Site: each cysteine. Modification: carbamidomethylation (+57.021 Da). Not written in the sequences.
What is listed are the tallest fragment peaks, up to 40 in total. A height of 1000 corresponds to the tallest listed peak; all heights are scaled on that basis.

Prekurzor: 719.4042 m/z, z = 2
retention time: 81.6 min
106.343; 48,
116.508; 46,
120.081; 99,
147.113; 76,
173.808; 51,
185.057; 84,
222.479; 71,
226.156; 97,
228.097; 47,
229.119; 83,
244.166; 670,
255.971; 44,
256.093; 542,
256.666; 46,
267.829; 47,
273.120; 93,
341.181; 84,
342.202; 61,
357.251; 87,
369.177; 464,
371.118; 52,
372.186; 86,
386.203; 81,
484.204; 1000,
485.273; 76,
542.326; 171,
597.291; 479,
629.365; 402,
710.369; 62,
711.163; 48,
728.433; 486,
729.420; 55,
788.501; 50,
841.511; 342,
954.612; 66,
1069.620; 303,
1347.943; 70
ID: SN[-17.0265]AIDLLVSGQLPK
Assignment confidence: 0.70
Precursor neutral mass: 1436.794 Da
Fragment assignments:
106.343; 48 = ?,
116.508; 46 = ?,
120.081; 99 = ?,
147.113; 76 = y1,
173.808; 51 = ?,
185.057; 84 = b2,
222.479; 71 = ?,
226.156; 97 = y2-H2O,
228.097; 47 = a3,
229.119; 83 = internal-ID,
244.166; 670 = y2,
255.971; 44 = ?,
256.093; 542 = b3,
256.666; 46 = ?,
267.829; 47 = ?,
273.120; 93 = internal-SGQ,
341.181; 84 = a4,
342.202; 61 = internal-IDL,
357.251; 87 = y3,
369.177; 464 = b4,
371.118; 52 = ?,
372.186; 86 = internal-VSGQ,
386.203; 81 = internal-SGQL,
484.204; 1000 = b5,
485.273; 76 = ?,
542.326; 171 = y5,
597.291; 479 = b6,
629.365; 402 = y6,
710.369; 62 = b7,
711.163; 48 = ?,
728.433; 486 = y7,
729.420; 55 = ?,
788.501; 50 = ?,
841.511; 342 = y8,
954.612; 66 = y9,
1069.620; 303 = y10,
1347.943; 70 = ?

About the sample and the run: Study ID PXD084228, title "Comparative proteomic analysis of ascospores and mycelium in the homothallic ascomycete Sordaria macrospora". The sample analysed here came from Sordaria macrospora. Experimental condition: genotype: wild type; medium: SWG medium. The sample was digested using trypsin. Data were collected with HCD fragmentation on Q Exactive HF.